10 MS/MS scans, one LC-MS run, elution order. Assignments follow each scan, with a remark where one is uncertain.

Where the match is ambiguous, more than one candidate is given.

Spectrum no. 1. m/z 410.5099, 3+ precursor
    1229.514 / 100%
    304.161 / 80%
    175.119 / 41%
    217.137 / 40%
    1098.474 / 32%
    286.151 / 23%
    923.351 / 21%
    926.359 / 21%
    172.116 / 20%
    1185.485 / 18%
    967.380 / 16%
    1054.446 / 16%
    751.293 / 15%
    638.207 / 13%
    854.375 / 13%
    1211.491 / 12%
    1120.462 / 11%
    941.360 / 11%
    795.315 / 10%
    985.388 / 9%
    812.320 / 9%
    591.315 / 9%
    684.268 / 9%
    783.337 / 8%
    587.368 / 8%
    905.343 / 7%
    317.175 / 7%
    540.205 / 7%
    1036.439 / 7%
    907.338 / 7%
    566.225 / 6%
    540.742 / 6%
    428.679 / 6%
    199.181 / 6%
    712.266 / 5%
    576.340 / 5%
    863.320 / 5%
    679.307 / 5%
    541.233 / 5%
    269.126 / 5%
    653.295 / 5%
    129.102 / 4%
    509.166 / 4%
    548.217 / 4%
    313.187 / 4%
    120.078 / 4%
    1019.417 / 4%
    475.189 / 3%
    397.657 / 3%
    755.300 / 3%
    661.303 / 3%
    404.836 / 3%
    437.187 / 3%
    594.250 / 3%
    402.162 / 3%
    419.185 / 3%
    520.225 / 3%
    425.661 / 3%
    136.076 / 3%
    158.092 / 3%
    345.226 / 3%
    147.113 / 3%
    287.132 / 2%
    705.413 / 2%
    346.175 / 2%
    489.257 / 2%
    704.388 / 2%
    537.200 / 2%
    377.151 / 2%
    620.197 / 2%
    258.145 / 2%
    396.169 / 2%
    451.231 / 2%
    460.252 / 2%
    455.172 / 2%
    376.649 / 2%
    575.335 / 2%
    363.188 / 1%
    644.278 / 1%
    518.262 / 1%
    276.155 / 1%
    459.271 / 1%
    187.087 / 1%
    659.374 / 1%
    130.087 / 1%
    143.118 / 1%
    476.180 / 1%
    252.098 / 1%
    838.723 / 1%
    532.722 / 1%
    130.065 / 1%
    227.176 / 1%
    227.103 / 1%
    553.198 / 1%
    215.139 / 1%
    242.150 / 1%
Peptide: unidentified

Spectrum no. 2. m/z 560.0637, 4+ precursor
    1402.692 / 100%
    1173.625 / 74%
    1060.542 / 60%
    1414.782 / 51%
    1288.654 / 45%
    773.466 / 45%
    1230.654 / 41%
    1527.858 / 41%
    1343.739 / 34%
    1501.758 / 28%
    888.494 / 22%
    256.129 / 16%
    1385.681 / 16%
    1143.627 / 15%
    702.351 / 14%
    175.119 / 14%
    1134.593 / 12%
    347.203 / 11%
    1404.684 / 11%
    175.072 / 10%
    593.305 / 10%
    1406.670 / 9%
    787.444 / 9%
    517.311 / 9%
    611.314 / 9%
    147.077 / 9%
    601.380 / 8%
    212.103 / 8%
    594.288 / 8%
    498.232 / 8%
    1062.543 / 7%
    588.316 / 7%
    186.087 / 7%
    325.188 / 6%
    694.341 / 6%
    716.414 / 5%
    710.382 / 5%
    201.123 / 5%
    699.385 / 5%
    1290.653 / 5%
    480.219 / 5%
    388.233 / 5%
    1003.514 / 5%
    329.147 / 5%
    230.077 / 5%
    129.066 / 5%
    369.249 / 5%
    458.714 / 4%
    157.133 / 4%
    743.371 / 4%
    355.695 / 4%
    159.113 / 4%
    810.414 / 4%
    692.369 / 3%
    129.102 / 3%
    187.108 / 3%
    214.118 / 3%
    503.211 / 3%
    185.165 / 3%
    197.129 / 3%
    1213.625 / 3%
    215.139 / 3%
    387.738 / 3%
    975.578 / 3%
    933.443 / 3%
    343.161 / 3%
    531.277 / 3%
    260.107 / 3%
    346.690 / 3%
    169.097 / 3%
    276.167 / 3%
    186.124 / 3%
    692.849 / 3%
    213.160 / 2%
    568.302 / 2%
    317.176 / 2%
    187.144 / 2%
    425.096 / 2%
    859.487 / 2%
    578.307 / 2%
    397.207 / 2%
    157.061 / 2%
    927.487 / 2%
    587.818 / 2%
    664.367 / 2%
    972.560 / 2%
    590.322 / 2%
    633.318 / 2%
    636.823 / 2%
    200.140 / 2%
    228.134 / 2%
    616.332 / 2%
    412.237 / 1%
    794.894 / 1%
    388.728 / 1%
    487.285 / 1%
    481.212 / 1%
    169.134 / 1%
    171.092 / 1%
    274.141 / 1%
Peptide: QASPNIVIALSGNK(cam)ADLANKR
Certainty: 0.90
PTMs: carbamidomethylation on K14
Precursor error: -1.4 ppm
Residues the ladder does not order: Q1-N5, G12-N13, L17-K20
Fragment ions:
mz,ion
175.12,y1
256.13,int(ASP)
325.19,int(PNI)
480.22,b5-H2O
481.21,b5-NH3
498.23,b5
593.31,b6-H2O
594.29,b6-NH3
601.38,y5
611.31,b6
692.37,b7-H2O
699.39,y6-NH3
710.38,b7
716.41,y6
787.44,y7
810.41,b16-NH3++
972.56,y8
1143.63,y10
1213.63,y11-NH3
1230.65,y11
1343.74,y12
1414.78,y13
1527.86,y14

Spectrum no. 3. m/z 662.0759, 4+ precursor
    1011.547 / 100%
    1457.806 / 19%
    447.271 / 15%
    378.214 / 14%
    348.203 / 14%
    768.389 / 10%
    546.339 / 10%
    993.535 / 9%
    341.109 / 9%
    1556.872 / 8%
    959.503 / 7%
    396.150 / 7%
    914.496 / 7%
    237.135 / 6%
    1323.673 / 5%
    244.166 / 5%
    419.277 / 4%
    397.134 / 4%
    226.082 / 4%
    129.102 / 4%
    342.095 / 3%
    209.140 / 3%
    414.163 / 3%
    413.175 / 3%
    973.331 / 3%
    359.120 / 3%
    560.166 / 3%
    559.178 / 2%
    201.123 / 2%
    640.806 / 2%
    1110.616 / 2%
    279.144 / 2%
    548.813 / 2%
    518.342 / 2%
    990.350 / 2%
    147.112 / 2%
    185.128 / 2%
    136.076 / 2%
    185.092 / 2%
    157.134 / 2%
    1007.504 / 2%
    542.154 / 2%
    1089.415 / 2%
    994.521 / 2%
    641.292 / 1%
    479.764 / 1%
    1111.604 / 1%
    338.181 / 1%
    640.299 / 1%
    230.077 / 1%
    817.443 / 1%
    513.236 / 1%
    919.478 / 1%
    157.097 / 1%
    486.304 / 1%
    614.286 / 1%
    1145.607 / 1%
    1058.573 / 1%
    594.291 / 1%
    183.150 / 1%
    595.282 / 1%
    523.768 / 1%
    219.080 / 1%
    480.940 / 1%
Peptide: ENDMSPSNN(deam)VVPIHVPPTTENKPK
Certainty: 0.45
Competing matches: ENDMSPSN(deam)NVVPIHVPPTTENKPK - 0.40
The fragments leave the site open.
Fragment ions, assuming the first:
mz,ion
129.10,y1-H2O
147.11,y1
157.10,int(SP-CO)
185.09,int(SP)
209.14,int(HV-CO)
219.08,int(MS)
226.08,b2-H2O
230.08,int(ND)
237.14,int(HV)
244.17,y2
341.11,b3-H2O
342.10,b3-NH3
348.20,int(PIH)
359.12,b3
414.16,int(PSNN(deam))
447.27,int(VPIH)
486.30,y4
559.18,b5-H2O
560.17,b5-NH3
640.30,int(PPTTEN)
817.44,y7
914.50,y8
990.35,b9
993.54,y9-H2O
994.52,y9-NH3
1011.55,y9
1089.42,b10
1110.62,y10
1457.81,y13
1556.87,y14

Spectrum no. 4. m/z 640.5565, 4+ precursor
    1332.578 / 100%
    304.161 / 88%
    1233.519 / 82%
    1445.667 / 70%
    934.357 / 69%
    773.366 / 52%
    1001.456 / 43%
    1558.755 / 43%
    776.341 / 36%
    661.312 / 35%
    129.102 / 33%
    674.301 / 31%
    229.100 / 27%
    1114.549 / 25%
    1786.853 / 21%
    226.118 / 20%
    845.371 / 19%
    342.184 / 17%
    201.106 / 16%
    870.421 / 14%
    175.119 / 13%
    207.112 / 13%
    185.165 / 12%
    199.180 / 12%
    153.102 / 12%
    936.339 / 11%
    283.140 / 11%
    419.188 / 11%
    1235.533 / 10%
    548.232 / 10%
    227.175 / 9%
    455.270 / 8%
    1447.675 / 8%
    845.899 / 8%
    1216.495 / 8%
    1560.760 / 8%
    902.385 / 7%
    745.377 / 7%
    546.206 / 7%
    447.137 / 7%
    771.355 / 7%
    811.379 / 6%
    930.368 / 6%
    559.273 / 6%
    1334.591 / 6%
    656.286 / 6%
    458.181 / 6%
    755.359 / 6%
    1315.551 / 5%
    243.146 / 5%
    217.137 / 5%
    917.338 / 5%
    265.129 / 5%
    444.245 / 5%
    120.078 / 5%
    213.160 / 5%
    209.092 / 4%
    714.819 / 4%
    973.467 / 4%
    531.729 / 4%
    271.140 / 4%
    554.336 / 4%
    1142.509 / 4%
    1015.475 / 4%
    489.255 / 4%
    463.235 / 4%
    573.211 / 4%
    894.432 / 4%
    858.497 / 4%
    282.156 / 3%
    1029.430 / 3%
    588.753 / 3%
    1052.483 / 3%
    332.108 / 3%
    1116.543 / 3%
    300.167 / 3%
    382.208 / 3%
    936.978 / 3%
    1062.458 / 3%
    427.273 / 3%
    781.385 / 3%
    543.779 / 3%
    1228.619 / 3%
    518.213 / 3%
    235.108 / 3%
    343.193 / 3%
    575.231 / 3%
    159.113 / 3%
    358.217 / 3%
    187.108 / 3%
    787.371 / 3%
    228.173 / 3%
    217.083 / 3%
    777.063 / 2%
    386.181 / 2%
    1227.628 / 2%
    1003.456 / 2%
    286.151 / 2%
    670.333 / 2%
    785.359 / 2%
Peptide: none found

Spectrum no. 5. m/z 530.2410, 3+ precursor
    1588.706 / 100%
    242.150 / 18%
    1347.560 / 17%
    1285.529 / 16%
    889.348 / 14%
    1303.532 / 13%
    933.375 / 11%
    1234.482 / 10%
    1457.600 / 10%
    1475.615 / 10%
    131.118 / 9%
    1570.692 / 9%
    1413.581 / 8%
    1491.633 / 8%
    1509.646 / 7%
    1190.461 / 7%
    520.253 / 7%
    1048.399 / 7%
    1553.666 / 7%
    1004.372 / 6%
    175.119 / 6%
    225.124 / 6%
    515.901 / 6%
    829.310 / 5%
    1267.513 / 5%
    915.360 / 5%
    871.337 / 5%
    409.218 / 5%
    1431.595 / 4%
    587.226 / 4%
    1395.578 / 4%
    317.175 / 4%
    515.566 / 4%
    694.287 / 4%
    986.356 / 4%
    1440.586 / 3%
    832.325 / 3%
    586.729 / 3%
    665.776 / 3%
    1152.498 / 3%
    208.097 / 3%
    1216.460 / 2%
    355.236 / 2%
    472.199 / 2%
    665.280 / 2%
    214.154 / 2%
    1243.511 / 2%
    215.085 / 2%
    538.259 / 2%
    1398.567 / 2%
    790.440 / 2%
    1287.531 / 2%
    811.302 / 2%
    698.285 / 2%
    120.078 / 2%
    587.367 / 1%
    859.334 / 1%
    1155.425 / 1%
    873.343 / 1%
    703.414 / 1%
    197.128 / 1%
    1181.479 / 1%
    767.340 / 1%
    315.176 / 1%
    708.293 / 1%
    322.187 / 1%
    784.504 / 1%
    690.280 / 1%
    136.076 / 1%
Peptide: LQIWDTAGQESFR plus a calcium ion in place of two protons (+37.947 Da), site not determined
Certainty: 0.90
Fragment ions:
mz,ion
120.08,imm(F)
175.12,y1
214.15,a2
225.12,b2-NH3
242.15,b2
322.19,y2
355.24,b3
409.22,y3
520.25,y4-H2O
538.26,y4
665.28,y11-H2O++
665.78,y11-NH3++
694.29,b5
1048.40,y9
1216.46,y10-H2O
1234.48,y10
1267.51,b11
1347.56,y11
1457.60,y12-H2O
1475.62,y12
1588.71,p

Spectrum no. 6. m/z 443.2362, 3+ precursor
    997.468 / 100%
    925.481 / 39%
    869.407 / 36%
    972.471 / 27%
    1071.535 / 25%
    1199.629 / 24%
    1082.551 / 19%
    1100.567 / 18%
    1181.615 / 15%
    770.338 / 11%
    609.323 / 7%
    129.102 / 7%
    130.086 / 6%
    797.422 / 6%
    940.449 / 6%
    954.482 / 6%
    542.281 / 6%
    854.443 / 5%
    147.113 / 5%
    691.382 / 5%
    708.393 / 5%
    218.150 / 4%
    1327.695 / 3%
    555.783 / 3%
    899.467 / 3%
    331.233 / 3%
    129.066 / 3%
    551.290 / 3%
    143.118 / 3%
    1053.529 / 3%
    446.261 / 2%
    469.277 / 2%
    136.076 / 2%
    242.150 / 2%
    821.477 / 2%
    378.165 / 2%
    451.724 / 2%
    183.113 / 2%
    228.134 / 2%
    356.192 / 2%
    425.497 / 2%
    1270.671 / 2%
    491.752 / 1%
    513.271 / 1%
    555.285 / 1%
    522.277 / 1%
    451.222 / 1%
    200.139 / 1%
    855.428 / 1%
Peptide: no peptide assigned

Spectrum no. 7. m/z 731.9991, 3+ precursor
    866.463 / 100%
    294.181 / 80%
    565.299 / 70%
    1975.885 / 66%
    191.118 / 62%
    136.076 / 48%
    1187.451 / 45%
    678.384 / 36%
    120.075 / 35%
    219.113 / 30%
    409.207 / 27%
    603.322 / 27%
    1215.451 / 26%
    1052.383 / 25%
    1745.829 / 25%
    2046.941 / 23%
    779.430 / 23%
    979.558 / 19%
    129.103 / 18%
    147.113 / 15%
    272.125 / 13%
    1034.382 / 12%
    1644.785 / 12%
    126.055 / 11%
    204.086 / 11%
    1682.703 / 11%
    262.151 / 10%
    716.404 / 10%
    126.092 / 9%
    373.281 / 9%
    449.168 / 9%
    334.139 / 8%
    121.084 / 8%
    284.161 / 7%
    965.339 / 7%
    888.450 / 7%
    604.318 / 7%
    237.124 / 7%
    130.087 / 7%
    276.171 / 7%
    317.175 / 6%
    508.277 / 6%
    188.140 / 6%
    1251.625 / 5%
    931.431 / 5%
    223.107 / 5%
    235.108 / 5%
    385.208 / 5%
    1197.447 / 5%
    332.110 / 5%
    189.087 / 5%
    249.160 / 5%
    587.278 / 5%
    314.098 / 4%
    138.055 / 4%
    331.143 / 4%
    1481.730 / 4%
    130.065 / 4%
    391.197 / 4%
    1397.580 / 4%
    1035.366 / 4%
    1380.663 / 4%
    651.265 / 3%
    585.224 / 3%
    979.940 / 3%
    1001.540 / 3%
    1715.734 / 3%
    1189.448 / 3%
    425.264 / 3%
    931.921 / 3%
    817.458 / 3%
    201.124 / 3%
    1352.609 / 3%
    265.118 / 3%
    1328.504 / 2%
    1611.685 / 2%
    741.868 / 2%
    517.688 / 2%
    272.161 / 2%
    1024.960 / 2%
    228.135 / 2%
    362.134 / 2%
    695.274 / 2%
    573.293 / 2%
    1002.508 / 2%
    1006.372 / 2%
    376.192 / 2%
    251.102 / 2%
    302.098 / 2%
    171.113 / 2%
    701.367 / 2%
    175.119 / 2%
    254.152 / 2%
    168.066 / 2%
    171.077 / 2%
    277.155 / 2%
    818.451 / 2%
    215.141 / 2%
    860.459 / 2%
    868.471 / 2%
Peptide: FADDTYTESYISTIGVDFK with a sodium ion in place of a proton (+21.982 Da); the site is not settled
Certainty: 0.90
Fragment ions:
mz,ion
129.10,y1-H2O
130.09,y1-NH3
136.08,imm(Y)
147.11,y1
171.08,int(ST-H2O)
171.11,int(IG)
189.09,int(ST)
191.12,a2
201.12,int(IS)
215.14,int(TI)
219.11,b2
223.11,int(SY-CO)
237.12,int(TY-CO)
251.10,int(SY)
254.15,int(TIG-H2O)
265.12,int(TY)
272.13,int(GVD)
272.16,int(TIG)
276.17,y2-H2O
277.16,y2-NH3
294.18,y2
302.10,int(ADD)
314.10,int(DDT-H2O)
332.11,int(DDT)
334.14,b3
385.21,int(IGVD)
391.20,y3-H2O
409.21,y3
449.17,b4
508.28,y4
565.30,y5
678.38,y6
695.27,b6-H2O
779.43,y7
866.46,y8
965.34,b8
979.56,y9
979.94,y17-NH3++
1034.38,b9-H2O
1052.38,b9
1187.45,a10
1197.45,b10-H2O
1215.45,b10
1380.66,y12
1481.73,y13
1611.69,b14-H2O
1644.79,y14
1745.83,y15
1975.89,y17
2046.94,y18

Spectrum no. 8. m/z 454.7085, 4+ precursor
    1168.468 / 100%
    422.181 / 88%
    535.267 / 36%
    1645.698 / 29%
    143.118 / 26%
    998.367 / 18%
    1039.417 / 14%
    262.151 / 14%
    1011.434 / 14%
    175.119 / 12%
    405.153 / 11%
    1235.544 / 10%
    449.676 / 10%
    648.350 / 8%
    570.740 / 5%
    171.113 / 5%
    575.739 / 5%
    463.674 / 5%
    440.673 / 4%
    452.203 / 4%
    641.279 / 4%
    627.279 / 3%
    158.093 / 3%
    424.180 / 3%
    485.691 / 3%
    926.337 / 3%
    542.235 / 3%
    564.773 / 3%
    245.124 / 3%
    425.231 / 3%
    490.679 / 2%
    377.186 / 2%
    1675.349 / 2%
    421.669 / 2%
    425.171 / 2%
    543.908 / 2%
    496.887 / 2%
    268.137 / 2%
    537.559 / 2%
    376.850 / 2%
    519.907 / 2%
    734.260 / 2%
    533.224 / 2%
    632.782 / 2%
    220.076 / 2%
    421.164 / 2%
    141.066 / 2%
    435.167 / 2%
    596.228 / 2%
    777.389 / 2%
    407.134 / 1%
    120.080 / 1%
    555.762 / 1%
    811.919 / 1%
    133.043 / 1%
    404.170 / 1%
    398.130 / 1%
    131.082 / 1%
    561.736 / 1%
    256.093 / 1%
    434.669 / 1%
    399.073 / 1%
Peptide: GLGTDEDSLIEIIC(cam)SR + a calcium ion in place of two protons (+37.947 Da) (site open)
Certainty: 0.90
Fragment ions:
mz,ion
133.04,imm(C(cam))
143.12,a2
158.09,y1-NH3
171.11,b2
175.12,y1
245.12,y2-NH3
262.15,y2
268.14,y4++
404.17,y3-H2O
405.15,y3-NH3
422.18,y3
535.27,y4
648.35,y5
777.39,y6
926.34,b9
1011.43,a10
1039.42,b10
1168.47,b11
1645.70,y14

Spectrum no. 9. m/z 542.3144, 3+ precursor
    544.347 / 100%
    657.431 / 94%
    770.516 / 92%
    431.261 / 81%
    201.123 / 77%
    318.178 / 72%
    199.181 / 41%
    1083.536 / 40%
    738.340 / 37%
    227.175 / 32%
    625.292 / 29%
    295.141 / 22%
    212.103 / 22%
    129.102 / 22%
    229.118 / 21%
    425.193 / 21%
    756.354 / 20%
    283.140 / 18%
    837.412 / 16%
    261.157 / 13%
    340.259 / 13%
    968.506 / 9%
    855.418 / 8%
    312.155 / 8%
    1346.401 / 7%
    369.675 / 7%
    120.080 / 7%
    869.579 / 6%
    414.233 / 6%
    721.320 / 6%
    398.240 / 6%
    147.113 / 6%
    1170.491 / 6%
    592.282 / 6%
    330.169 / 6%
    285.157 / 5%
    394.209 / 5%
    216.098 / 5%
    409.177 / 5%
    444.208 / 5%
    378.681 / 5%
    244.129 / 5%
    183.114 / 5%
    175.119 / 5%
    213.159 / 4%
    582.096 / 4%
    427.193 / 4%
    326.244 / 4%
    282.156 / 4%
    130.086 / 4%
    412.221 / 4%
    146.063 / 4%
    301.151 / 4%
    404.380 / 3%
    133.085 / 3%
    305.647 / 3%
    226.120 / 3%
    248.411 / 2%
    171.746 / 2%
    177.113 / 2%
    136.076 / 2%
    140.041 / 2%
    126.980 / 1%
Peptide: N(deam)LTNPNTVIILIGNK
Certainty: 0.99
PTMs: deamidation on N1
Precursor error: +1.1 ppm
Residues the ladder does not order: N1-L2, P5-T7
Fragment ions:
mz,ion
129.10,y1-H2O
130.09,y1-NH3
147.11,y1
199.18,int(II-CO)
201.12,a2
212.10,int(NP)
213.16,int(VI)
216.10,int(TN)
227.18,int(II)
229.12,b2
244.13,y2-NH3
261.16,y2
285.16,int(IGN)
301.15,y3-NH3
312.16,b3-H2O
318.18,y3
326.24,int(VII)
330.17,b3
340.26,int(IIL)
398.24,int(LIGN)
412.22,int(PNTV)
414.23,y4-NH3
427.19,int(TNPN)
431.26,y4
444.21,b4
544.35,y5
657.43,y6
738.34,b7-H2O
756.35,b7
770.52,y7
837.41,b8-H2O
855.42,b8
869.58,y8
968.51,b9

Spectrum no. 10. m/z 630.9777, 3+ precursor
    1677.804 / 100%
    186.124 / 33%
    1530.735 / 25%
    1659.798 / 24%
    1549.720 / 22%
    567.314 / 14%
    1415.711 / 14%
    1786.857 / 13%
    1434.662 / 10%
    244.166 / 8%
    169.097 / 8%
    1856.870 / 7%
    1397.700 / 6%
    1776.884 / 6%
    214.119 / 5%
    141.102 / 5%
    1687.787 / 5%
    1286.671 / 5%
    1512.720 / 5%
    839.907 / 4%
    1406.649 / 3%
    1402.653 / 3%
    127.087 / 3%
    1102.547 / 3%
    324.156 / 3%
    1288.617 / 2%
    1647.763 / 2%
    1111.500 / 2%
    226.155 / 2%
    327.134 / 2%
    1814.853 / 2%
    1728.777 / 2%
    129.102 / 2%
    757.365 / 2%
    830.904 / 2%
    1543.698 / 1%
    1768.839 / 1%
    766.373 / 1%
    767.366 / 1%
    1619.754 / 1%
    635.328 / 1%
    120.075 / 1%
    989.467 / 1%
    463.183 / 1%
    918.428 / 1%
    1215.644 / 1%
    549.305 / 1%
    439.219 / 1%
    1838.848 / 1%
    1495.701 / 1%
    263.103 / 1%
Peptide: no confident match

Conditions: Species listed for the study: Homo sapiens and Mus musculus. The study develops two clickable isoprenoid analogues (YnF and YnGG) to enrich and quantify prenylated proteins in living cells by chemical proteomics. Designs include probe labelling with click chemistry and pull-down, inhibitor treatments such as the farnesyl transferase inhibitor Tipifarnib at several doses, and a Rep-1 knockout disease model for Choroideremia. Enzymatic digestion was performed using trypsin. Recorded on Q Exactive.